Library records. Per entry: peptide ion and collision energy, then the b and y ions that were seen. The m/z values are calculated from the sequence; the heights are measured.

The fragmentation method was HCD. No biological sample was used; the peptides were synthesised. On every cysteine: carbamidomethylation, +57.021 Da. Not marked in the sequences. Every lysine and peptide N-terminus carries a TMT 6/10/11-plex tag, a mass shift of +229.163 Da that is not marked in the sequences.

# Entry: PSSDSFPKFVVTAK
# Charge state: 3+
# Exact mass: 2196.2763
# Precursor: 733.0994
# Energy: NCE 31
          # Product m/z rel_int (%)       label
===============================================
          1    376.2757          38          y1
          2    414.2550           6          b2
          3    447.3128          25          y2
          4    548.3605          44          y3
          5    616.3140          75          b4
          6    647.4290          50          y4
          7    652.8661          44      b8(2+)
          8    674.4418          88      y8(2+)
          9    703.3460          12          b5
         10    726.4004          56      b9(2+)
         11    746.4974          25          y5
         12    747.9761          12      y9(2+)
         13    775.9346          81     b10(2+)
         14    791.4921         100     y10(2+)
         15    825.4688          56     b11(2+)
         16    849.0056          12     y11(2+)
         17    850.4144          31          b6
         18    875.9926          19     b12(2+)
         19    893.5658          25          y6
         20    911.5112          19     b13(2+)
         21    936.0376          12     y13(2+)

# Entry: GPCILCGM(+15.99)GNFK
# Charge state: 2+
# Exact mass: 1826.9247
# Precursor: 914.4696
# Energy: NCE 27
          # Product m/z rel_int (%)       label
===============================================
          1    287.1917          71          b1
          2    376.2757         100          y1
          3    384.2444           4          b2
          4    523.3442          38          y2
          5    544.2751          26          b3
          6    637.3871          13          y3
          7    657.3591          82          b4
          8    694.4086          43          y4
          9    770.4432          79          b5
         10    771.3774          59     y11(2+)
         11    841.4440          10          y5
         12    898.4654          34          y6
         13    930.4739          43          b6
         14    987.4953          12          b7
         15   1058.4961          35          y7
         16   1134.5308           6          b8
         17   1171.5801          22          y8
         18   1284.6642           4          y9
         19   1305.5951           7         b10
         20   1452.6636           8         b11
         21   1541.7476           6         y11

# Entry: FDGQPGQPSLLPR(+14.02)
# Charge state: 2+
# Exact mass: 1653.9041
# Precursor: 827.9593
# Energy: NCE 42
          # Product m/z rel_int (%)       label
===============================================
          1    189.1346          23          y1
          2    286.1874          25          y2
          3    377.2386          21          b1
          4    399.2714           6          y3
          5    492.2656          62          b2
          6    512.3555           4          y4
          7    549.2870          29          b3
          8    599.3875           1          y5
          9    677.3456         100          b4
         10    696.4403          17          y6
         11    774.3984           3          b5
         12    824.4988           2          y7
         13    831.4199          18          b6
         14    881.5203           4          y8
         15    959.4784          32          b7
         16    978.5731          29          y9
         17   1143.5632           4          b9
         18   1163.6531          25         y11
         19   1256.6472           3         b10
         20   1278.6801           5         y12

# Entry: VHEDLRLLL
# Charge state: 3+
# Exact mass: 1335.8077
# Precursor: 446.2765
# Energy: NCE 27
          # Product m/z rel_int (%)       label
===============================================
          1    132.1019          43          y1
          2    233.6524          69      b2(2+)
          3    245.1860           9          y2
          4    298.1737          44      b3(2+)
          5    329.2386          32          b1
          6    355.6872          55      b4(2+)
          7    436.2660           4      y7(2+)
          8    466.2975          78          b2
          9    490.2798          28      b6(2+)
         10    504.7955           5      y8(2+)
         11    514.3712          14          y4
         12    546.8218          44      b7(2+)
         13    603.3638         100      b8(2+)
         14    627.4552          41          y5
         15    710.3671          11          b4
         16    742.4822          52          y6
         17    871.5247          36          y7

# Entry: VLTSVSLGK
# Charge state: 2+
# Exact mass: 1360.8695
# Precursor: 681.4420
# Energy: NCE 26
          # Product m/z rel_int (%)       label
===============================================
          1    329.2386          99          b1
          2    376.2757          17          y1
          3    433.2972          67          y2
          4    442.3227          83          b2
          5    543.3704          46          b3
          6    546.3813          24          y3
          7    630.4024          32          b4
          8    633.4133          95          y4
          9    729.4708          66          b5
         10    732.4817          30          y5
         11    816.5028          30          b6
         12    819.5137          50          y6
         13    920.5614          68          y7
         14    929.5869          29          b7
         15    986.6083          16          b8
         16   1033.6455         100          y8